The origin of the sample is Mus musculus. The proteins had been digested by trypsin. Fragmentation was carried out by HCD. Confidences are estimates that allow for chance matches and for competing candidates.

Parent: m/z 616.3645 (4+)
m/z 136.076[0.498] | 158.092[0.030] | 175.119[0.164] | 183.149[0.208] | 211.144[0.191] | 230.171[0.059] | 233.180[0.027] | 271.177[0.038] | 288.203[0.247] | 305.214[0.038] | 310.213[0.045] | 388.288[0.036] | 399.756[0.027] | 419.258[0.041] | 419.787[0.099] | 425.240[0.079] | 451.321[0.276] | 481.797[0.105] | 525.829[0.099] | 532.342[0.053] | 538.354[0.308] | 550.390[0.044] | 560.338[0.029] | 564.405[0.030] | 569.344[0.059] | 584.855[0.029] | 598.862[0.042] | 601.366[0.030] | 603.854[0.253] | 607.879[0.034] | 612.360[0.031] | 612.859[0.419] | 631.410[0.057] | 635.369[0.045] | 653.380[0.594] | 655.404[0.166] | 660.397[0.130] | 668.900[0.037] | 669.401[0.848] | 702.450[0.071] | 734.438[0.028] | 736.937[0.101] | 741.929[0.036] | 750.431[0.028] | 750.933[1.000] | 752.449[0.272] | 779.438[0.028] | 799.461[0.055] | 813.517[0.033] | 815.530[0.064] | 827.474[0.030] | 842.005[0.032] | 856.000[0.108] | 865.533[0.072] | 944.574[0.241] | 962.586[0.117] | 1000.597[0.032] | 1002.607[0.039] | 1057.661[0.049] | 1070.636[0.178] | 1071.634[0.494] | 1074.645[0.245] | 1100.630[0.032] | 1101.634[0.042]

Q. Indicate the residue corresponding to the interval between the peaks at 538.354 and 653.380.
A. Spacing 115.026 -> aspartate (D), residue mass 115.027.

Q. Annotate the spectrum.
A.
136.076: Y immonium
183.149: PL-CO internal
211.144: PL internal
305.214: tag ion
310.213: PLV internal
419.787: b2²⁺
425.240: PLVD internal
451.321: y1
481.797: y6²⁺
525.829: b4²⁺
538.354: y2
560.338: b5-H2O²⁺
569.344: b5²⁺
603.854: b6-H2O²⁺
612.859: b6²⁺
635.369: y3-H2O
653.380: y3
660.397: b7-H2O²⁺
669.401: b7²⁺
734.438: y4-H2O
741.929: b8-H2O²⁺
750.933: b8²⁺
752.449: y4
799.461: b9²⁺
856.000: b10²⁺
865.533: y5
944.574: y6-H2O
962.586: y6

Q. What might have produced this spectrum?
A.
* (tmtpro)-TK(tmtpro)PDSSIYPLVDSK(tmtpro), 0.99